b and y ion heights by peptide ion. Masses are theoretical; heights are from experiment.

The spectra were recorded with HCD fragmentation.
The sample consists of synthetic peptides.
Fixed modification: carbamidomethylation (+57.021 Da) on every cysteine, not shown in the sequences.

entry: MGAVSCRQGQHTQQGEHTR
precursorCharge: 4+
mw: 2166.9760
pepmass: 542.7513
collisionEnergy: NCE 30
m_z: [175.119,189.069,260.106,276.167,359.175,413.226,428.207,478.731,521.589,542.268,542.912,547.260,574.933,599.290,603.943,606.772,611.290,636.966,639.800,660.645,665.295,679.652,727.348,813.865,855.407,905.411,954.946,956.454]
y: [12,66,60,4,3,21,3,24,4,12,49,22,20,35,174,4,2,136,9,198,10,999,37,3,32,32,3,30]
assignment: ["y1","b2","b3","y2","b4","y3","y7^2+","y8^2+","y13^3+","y4","b15^3+","y9^2+","y14^3+","y5","y15^3+","b11^2+","y10^2+","y16^3+","y11^2+","y17^3+","b18^3+","y18^3+","y6","b15^2+","y7","y15^2+","y16^2+","y8"]

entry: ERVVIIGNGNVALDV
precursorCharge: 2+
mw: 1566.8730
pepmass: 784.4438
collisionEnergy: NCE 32
m_z: [118.086,233.113,346.197,469.775,484.288,526.796,576.330,597.372,611.849,630.346,710.456,767.477,881.520,1052.585,1151.653,1222.690]
y: [154,559,113,79,272,257,999,568,80,375,795,121,143,710,344,643]
assignment: ["y1","y2","y3","b9^2+","b4","b10^2+","b11^2+","b5","b12^2+","y6","b6","b7","b8","b10","b11","b12"]

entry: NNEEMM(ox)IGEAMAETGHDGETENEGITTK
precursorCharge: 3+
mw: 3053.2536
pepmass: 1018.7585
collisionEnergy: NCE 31
m_z: [147.113,229.093,248.160,349.208,358.136,487.178,519.314,894.898,995.937,1060.458,1088.969,1121.532,1145.511,1178.554,1219.028,1293.580]
y: [340,999,481,962,631,267,335,287,398,253,918,368,348,408,291,308]
assignment: ["y1","b2","y2","y3","b3","b4","y5","y17^2+","y19^2+","y20^2+","y21^2+","y10","y22^2+","y11","y23^2+","y12"]